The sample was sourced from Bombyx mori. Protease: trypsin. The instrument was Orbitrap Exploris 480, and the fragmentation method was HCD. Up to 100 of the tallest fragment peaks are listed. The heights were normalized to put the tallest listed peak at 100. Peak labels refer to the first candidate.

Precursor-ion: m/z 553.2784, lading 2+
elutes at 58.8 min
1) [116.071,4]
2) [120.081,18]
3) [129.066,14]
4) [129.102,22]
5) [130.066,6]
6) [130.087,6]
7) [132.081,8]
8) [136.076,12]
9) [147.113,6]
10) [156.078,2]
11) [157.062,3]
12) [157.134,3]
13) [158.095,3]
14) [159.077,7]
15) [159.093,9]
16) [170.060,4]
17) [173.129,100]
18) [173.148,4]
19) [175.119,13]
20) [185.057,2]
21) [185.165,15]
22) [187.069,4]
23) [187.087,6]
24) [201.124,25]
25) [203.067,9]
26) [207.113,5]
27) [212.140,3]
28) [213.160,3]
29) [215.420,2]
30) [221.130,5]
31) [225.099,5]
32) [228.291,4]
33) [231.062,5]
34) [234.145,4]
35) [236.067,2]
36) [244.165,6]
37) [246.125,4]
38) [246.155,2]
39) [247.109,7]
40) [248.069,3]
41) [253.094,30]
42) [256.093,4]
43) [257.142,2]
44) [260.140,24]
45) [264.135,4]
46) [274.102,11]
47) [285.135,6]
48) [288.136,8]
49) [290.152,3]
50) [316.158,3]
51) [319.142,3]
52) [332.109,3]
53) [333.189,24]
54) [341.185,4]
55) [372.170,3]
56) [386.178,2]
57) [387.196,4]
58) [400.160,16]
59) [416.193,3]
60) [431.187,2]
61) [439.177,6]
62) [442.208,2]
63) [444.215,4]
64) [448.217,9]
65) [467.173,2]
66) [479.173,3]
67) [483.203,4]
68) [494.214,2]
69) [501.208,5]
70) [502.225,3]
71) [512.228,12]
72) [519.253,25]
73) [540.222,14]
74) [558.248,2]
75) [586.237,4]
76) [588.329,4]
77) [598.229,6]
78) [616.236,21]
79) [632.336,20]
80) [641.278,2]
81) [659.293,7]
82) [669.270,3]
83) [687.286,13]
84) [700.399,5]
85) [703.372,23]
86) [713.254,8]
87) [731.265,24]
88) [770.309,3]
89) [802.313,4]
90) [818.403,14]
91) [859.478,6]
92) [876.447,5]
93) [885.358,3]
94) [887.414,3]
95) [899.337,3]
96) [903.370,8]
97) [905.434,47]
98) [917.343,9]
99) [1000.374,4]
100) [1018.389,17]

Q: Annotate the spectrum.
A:
- y1 +R, 175.119
- y2 +A, 246.155
- y3 +S, 333.189
- y4 +D, 448.217
- y5 +A, 519.253
- y6 +L, 632.336
- y7 +A, 703.372
- y8 +D, 818.403
- y9 +S, 905.434
- b2 +SL, 201.124
- y1-17, 158.095
- y3-17, 316.158
- y4-17, 431.187
- y5-17, 502.225
- y9-18, 887.414
- y9-18^2, 444.215
- a2, 173.129
- int(SDA-18), 256.093
- int(SDA), 274.102

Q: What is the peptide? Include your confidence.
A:
1. SLSDALADSAR - secure, 99%

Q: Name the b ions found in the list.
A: b2.

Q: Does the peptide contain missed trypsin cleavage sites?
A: Count: 0.

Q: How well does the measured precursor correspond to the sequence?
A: The computed m/z is 553.2778; the error is therefore +1.0 ppm.